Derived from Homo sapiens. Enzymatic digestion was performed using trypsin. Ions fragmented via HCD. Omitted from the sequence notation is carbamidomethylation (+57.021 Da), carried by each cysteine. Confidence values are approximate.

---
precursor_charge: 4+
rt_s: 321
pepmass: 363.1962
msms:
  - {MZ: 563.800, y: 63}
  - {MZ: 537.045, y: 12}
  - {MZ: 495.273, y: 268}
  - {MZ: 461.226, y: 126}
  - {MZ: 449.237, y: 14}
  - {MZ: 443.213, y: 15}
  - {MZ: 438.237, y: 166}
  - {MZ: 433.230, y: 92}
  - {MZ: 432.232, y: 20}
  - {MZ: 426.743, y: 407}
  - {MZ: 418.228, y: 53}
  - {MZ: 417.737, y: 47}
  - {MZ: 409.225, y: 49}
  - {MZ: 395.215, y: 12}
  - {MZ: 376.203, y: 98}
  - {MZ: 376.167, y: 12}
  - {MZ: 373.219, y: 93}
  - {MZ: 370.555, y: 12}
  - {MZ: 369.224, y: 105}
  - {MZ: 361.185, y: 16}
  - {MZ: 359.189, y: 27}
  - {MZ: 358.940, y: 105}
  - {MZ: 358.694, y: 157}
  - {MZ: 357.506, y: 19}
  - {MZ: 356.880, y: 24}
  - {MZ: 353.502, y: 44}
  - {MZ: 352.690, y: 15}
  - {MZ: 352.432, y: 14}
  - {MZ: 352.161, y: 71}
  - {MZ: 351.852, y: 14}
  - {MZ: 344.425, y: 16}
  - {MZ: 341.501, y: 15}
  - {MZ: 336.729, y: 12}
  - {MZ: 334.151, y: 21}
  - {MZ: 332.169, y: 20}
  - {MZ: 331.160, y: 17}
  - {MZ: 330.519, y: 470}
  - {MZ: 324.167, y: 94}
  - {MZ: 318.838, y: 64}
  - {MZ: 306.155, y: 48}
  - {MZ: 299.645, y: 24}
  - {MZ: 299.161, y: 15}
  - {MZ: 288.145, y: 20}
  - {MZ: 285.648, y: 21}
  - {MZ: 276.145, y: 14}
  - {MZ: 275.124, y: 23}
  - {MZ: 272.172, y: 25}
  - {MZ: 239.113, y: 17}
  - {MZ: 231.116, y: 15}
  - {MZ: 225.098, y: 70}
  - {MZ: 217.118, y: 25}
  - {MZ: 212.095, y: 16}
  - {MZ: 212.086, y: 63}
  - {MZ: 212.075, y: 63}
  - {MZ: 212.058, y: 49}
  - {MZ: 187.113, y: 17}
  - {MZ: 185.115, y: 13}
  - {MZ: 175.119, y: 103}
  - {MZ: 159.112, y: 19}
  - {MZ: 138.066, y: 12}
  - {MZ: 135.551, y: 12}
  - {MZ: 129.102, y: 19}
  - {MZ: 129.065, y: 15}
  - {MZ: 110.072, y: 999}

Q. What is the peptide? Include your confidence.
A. {"HSVHHQAQRPPR": 0.99}

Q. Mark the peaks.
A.
- imm. H, 110.072
- y1, 175.119
- y3^2, 185.115
- b2, 225.098
- b4^2, 231.116
- y2, 272.172
- HH internal, 275.124
- b5^2, 299.645
- b3-18, 306.155
- b3, 324.167
- y8^3, 330.519
- parent-18^4, 358.694
- parent-17^4, 358.940
- parent-17^4 iso1, 359.189
- b9^3, 361.185
- y3, 369.224
- y9^3, 376.203
- y10^3, 409.225
- y7-17^2, 418.228
- y7^2, 426.743
- a4, 433.230
- y11^3, 438.237
- b4-18, 443.213
- b4, 461.226
- y8^2, 495.273
- y9^2, 563.800

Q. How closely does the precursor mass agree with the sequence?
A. Calculated m/z 363.1947 implies an error of +4.1 ppm.

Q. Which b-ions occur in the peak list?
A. b2, b3, b4, b5 and b9.